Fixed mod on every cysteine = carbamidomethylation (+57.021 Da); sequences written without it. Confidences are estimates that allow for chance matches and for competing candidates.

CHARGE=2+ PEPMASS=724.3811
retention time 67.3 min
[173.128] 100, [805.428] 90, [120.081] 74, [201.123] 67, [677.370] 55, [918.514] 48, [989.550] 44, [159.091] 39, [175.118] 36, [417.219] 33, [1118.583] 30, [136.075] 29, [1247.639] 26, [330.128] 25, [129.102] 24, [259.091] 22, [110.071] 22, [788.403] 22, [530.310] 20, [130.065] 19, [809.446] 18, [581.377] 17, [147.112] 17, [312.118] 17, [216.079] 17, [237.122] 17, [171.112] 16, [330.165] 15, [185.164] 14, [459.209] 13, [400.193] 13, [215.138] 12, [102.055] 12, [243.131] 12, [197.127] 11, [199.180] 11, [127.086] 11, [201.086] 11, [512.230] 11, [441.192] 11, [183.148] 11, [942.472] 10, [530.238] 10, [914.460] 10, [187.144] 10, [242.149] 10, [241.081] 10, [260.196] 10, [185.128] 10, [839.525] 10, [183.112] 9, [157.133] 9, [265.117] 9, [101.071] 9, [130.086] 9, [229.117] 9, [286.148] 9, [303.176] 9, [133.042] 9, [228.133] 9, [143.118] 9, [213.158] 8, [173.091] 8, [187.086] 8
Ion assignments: imm(Q) at 101.071, imm(E) at 102.055, imm(F) at 120.081, int. AI-CO at 157.133, int. EA-CO at 173.091, a(2) at 173.128, y(1) at 175.118, b(2)-H2O at 183.112, int. AI at 185.128, int. EA at 201.086, b(2) at 201.123, int. LE-CO at 215.138, int. IN at 228.133, int. EE-H2O at 241.081, int. IQ at 242.149, int. LE at 243.131, int. EE at 259.091, y(2)-NH3 at 286.148, y(2) at 303.176, int. EEA-H2O at 312.118, int. EEA at 330.128, b(3) at 330.165, y(3)-NH3 at 400.193, y(3) at 417.219, b(4)-H2O at 441.192, b(4) at 459.209, b(5)-H2O at 512.230, b(5) at 530.238, y(5) at 677.370, y(6)-NH3 at 788.403, y(6) at 805.428, y(7) at 918.514, y(8) at 989.550, y(9) at 1118.583, y(10) at 1247.639
Hits:
- SLEEAIQFINQR, 0.99
Modified residues: none
Calculated mass: 1446.7467 Da
Error: +0.7 ppm
Matched intensity: 68%
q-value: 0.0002
From protein: Aldehyde dehydrogenase, dimeric NADP-preferring (ALDH3A1, P30838)
Position in protein: 347-358
Taxon: Homo sapiens
Observed mass: 1446.748 Da

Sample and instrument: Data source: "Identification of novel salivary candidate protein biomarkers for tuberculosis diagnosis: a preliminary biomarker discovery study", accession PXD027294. Species: Homo sapiens. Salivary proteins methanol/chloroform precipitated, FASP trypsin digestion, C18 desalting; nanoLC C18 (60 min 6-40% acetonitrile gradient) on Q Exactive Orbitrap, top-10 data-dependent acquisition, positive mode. Recorded for this sample: material: saliva. Proteolytic enzyme: trypsin. For these measurements the instrument was Q Exactive and fragmentation was done by HCD.